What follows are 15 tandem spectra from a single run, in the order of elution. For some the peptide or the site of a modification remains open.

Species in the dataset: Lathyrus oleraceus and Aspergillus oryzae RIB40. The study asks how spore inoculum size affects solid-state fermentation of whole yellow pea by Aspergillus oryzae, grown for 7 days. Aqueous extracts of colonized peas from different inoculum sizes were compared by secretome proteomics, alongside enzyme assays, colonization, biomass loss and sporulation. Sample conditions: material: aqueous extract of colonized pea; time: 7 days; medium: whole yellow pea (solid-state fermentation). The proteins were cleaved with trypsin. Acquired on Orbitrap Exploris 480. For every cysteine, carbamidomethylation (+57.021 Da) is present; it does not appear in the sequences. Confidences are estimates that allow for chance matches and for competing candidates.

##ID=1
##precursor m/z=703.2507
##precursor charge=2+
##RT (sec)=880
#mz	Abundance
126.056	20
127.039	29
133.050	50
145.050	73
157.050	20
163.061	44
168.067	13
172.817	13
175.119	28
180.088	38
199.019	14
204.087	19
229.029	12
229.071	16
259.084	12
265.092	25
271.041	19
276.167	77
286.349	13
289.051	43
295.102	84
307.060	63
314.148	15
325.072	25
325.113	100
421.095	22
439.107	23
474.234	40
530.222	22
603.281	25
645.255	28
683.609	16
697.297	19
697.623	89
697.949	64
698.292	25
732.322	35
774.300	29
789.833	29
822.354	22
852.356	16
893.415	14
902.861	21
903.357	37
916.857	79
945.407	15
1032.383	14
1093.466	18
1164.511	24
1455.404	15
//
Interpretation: not identified

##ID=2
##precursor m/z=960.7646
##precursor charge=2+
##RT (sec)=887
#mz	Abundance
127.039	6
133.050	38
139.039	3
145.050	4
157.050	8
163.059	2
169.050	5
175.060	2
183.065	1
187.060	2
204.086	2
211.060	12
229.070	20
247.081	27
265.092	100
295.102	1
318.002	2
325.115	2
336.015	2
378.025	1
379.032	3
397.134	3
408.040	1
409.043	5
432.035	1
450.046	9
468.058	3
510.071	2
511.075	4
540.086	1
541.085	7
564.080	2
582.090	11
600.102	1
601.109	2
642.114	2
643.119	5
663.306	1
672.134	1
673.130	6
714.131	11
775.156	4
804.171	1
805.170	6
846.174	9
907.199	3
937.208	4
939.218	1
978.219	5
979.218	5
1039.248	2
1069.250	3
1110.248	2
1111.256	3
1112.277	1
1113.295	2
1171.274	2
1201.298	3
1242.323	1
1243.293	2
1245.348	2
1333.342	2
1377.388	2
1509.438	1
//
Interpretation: no confident match

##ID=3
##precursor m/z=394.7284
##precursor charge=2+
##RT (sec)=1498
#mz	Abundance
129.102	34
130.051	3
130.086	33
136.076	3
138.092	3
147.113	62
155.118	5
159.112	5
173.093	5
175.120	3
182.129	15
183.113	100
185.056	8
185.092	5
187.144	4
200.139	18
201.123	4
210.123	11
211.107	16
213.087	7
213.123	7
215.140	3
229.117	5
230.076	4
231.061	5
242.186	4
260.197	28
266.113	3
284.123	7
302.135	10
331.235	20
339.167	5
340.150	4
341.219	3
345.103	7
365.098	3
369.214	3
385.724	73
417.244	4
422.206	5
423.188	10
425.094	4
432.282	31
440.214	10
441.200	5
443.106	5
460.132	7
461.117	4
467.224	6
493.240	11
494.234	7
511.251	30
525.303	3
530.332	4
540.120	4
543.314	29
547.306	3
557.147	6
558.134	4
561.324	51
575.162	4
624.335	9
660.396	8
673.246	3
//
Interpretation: QVTEALK
Confidence in the match: low, 50%
Close rivals: QVETALK [low, 40%]
The order of two neighbouring residues is in doubt.
Peaks accounted for (best match): 129.102 y1-H2O, 130.086 y1-NH3, 147.113 y1, 183.113 int(VT-H2O), 200.139 a2, 201.123 int(VT), 210.123 b2-H2O, 211.107 b2-NH3, 242.186 y2-H2O, 260.197 y2, 284.123 int(TEA-H2O), 302.135 int(TEA), 331.235 y3, 385.724 precursor-H2O++, 440.214 b4-H2O, 441.200 b4-NH3, 511.251 b5-H2O, 543.314 y5-H2O, 561.324 y5, 624.335 b6-H2O, 660.396 y6

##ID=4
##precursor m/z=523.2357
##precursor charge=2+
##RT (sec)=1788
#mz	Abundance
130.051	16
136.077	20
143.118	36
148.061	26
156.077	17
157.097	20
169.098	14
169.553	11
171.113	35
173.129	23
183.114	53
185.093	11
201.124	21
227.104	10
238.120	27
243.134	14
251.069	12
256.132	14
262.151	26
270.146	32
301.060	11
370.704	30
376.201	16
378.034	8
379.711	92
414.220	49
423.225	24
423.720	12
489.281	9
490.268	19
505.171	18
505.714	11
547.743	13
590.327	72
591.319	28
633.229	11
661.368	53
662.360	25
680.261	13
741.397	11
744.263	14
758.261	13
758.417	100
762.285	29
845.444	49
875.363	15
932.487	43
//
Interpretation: GLLEQSM[Oxidation]DH
Confidence in the match: fairly high, 90%
Matched intensity: 14% | Residues whose order the peaks leave open: G1-L2, S6-D8
Peaks accounted for: 143.118 a2, 156.077 y1, 171.113 b2, 505.171 y4, 633.229 y5, 744.263 y6-H2O, 762.285 y6, 875.363 y7
Looks chimeric with: LSSPATLNSR (2+), giving 201.124 b2, 262.151 y2, 489.281 y4, 590.327 y5, 661.368 y6, 758.417 y7, 845.444 y8, 932.487 y9

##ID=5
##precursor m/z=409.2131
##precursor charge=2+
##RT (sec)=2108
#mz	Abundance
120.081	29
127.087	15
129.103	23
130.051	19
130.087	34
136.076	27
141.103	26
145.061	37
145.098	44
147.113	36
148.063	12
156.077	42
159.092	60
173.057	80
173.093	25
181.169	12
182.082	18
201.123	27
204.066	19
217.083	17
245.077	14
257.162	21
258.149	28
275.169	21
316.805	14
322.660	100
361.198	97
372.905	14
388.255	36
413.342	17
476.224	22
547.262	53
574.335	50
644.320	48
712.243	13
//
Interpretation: DGAWLQK
Confidence in the match: fairly high, 90%
Matched intensity: 37% | Residues whose order the peaks leave open: D1-G2
Peaks accounted for: 129.103 y1-H2O, 130.087 y1-NH3, 145.061 a2, 147.113 y1, 159.092 W immonium, 173.057 b2, 257.162 y2-H2O, 258.149 y2-NH3, 275.169 y2, 388.255 y3, 574.335 y4

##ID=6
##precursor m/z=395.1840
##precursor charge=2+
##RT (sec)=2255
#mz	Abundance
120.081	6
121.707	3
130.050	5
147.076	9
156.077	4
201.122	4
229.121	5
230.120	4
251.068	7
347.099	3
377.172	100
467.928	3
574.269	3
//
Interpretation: none found

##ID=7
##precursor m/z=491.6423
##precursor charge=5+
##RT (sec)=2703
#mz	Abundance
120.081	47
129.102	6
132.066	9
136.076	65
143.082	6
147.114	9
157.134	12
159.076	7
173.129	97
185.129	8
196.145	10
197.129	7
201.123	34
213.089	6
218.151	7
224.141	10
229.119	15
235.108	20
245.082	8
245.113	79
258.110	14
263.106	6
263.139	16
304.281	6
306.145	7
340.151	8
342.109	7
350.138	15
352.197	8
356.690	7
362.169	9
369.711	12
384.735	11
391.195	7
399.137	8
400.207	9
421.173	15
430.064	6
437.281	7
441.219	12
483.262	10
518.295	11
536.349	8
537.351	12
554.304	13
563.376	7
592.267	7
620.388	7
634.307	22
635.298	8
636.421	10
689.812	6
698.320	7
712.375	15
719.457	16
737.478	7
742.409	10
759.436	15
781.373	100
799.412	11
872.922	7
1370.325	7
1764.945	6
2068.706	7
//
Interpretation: no confident match

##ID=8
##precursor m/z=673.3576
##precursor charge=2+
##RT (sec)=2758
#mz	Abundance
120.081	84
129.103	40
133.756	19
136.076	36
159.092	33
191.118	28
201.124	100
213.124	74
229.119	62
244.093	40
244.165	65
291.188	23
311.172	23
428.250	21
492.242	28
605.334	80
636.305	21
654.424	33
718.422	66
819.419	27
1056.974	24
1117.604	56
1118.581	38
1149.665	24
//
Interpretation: VEDGNLILTM[Oxidation]PK
Confidence in the match: fairly high, 90%
Matched intensity: 53% | Residues whose order the peaks leave open: V1-E2, D3-L6, T9-M10, P11-K12
Peaks accounted for: 129.103 y1-H2O, 201.124 a2, 229.119 b2, 244.165 y2, 428.250 y4-CH4SO, 492.242 y4, 605.334 y5, 654.424 y6-CH4SO, 718.422 y6, 1117.604 y10

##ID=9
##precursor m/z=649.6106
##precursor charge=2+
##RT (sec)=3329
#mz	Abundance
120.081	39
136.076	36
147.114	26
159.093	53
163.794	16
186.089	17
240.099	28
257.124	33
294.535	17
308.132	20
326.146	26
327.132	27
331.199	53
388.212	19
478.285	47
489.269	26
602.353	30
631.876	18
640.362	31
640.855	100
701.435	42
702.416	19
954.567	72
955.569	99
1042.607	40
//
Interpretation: no confident match

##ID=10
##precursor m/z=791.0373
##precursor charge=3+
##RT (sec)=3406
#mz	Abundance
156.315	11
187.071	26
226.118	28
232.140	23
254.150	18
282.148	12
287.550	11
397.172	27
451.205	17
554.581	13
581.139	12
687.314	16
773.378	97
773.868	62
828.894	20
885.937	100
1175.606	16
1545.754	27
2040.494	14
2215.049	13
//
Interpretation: EGIDADPQPSWFGGVKPDQDGR
Confidence in the match: low, 60%
Peaks accounted for: 187.071 b2, 226.118 int(PQ), 232.140 y2, 282.148 b3-H2O, 397.172 b4-H2O, 687.314 y6, 773.378 y14++, 828.894 y15-NH3++, 885.937 y16++, 1545.754 y14

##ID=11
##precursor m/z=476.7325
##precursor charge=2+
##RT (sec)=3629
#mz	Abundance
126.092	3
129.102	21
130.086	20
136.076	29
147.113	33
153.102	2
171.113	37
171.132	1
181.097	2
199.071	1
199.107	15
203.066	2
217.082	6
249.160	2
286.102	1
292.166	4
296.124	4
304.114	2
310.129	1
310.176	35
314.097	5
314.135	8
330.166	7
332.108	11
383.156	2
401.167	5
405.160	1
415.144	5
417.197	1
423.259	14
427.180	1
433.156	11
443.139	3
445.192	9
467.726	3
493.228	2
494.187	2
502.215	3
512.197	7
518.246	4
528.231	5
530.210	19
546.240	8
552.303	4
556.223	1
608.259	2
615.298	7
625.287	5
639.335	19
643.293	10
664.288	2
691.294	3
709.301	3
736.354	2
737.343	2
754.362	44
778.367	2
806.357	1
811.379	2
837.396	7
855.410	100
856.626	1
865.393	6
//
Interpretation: AVDEDLYK
Confidence in the match: low, 45%
Peaks accounted for: 129.102 y1-H2O, 130.086 y1-NH3, 136.076 Y immonium, 147.113 y1, 153.102 b2-H2O, 171.113 b2, 292.166 y2-H2O, 310.176 y2, 423.259 y3, 467.726 precursor-H2O++, 502.215 a5, 512.197 b5-H2O, 530.210 b5, 615.298 a6, 625.287 b6-H2O, 643.293 b6, 778.367 a7, 806.357 b7

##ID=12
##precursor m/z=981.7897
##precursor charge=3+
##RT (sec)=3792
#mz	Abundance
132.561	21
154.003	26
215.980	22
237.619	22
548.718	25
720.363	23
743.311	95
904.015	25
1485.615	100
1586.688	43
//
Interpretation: ITNEYVPQLEAVTPGSGCYQNEGNFR
Confidence in the match: low, 60%
Peaks accounted for: 720.363 b6, 743.311 y13++, 1485.615 y13, 1586.688 y14

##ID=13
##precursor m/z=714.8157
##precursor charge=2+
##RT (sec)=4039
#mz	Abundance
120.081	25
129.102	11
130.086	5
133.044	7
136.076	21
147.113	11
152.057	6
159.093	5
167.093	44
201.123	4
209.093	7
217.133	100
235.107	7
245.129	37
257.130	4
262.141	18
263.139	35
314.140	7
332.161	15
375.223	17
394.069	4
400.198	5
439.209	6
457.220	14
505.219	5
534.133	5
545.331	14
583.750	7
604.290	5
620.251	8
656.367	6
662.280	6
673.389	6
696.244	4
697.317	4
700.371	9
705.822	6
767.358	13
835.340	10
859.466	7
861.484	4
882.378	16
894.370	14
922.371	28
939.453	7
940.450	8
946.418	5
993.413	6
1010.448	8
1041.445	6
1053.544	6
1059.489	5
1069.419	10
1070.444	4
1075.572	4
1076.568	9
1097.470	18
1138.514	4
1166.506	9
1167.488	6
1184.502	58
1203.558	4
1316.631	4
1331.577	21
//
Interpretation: FPSSSSNGTQSSSR
Confidence in the match: very low, 35%
Peaks accounted for: 120.081 F immonium, 217.133 a2, 245.129 b2, 332.161 b3, 583.750 y12-H2O++, 705.822 precursor-H2O++, 993.413 b10, 1010.448 y10, 1097.470 y11, 1166.506 y12-H2O, 1167.488 b12, 1184.502 y12

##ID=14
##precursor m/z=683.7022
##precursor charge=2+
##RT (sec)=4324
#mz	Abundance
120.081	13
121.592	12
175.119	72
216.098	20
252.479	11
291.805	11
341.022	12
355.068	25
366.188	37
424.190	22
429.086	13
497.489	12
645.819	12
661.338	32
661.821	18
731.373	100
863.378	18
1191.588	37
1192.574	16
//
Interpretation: no confident match

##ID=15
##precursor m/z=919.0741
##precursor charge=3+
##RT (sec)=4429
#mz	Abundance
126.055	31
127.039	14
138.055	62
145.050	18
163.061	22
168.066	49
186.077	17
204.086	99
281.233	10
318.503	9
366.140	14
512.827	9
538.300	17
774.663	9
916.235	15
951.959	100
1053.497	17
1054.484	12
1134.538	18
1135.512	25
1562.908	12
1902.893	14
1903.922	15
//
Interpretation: not identified